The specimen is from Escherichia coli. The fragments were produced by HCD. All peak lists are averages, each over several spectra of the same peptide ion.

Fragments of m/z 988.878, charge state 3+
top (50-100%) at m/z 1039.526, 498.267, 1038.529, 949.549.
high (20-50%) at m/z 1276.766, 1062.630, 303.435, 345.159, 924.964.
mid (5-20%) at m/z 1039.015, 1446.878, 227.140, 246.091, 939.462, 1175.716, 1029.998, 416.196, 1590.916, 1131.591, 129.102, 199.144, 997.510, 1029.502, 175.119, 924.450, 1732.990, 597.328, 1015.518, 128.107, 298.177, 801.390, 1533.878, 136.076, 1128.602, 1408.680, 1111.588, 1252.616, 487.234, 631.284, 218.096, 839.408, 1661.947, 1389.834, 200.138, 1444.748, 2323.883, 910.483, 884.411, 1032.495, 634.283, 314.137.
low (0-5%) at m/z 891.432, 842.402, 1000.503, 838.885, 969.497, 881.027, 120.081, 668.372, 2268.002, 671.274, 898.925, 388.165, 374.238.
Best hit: ATSLETLRNM[Oxidation]VAAGSGITLLPALAVPPER
Confidence in the match: secure, 99%
PTMs: oxidation on M10 | Monoisotopic mass: 2963.6114 Da | Intensity explained: 37% | Backbone bonds with an ion: 14 of 28 | Protein: DNA-binding transcriptional dual regulator OxyR (oxyR, P0ACQ4) | Taxon: Escherichia coli | Order not fixed by the main ion series: A1-V11, P21-L23, P26-E28
Identified fragments: 175.119 = y1, 498.267 = y4, 597.328 = y5, 668.372 = y6, 949.549 = y9, 969.497 = b9-NH3, 1062.630 = y10, 1175.716 = y11, 1276.766 = y12, 1389.834 = y13, 1446.878 = y14, 1533.878 = y15, 1590.916 = y16, 1661.947 = y17, 1732.990 = y18